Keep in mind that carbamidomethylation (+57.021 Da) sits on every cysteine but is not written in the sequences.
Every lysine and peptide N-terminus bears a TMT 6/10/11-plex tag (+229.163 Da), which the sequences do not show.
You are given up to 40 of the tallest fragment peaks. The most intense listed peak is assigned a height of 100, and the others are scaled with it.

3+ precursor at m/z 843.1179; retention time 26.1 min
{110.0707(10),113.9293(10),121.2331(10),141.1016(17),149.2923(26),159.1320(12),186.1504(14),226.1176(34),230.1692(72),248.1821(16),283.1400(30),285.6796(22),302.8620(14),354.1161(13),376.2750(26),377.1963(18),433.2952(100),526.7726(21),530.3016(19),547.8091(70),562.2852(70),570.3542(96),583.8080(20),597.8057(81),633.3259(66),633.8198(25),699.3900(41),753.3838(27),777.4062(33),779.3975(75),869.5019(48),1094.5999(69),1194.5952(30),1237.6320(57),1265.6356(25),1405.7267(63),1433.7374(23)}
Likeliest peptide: HRDDTTPAAAPAPQGLEHGK
Reliability: secure, 99%
Lower-ranked matches: none
Modified residues: only the fixed ones; Monoisotopic mass: 2526.3345 Da; Mass error: -1.0 ppm; Explained intensity: 74%; Protein match: FAD-linked sulfhydryl oxidase ALR (Gfer, P56213); Taxon: Mus musculus; Neutral mass: 2526.332 Da; Order not fixed by the main ion series: H1-D4, T5-P7, P11-A12, P13-Q14, G15-L16
Labelled peaks:
  376.28 y_1
  433.30 y_2
  570.35 y_3
  285.68 y_3^2
  699.39 y_4
  869.50 y_6
  1094.60 y_8
  547.81 y_8^2
  753.38 b_4
  377.20 b_4^2
  526.77 b_7^2
  562.29 b_8^2
  1194.60 b_9
  597.81 b_9^2
  1265.64 b_10
  633.33 b_10^2
  1433.74 b_12
  1405.73 a_12
  226.12 PQ internal
  283.14 PQG internal
  110.07 immonium H
  230.17 tag ion

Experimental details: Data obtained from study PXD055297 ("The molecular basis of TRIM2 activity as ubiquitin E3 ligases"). The study's record names Homo sapiens and Mus musculus. The enzyme used for digestion was trypsin. The technique used to fragment the peptides was HCD.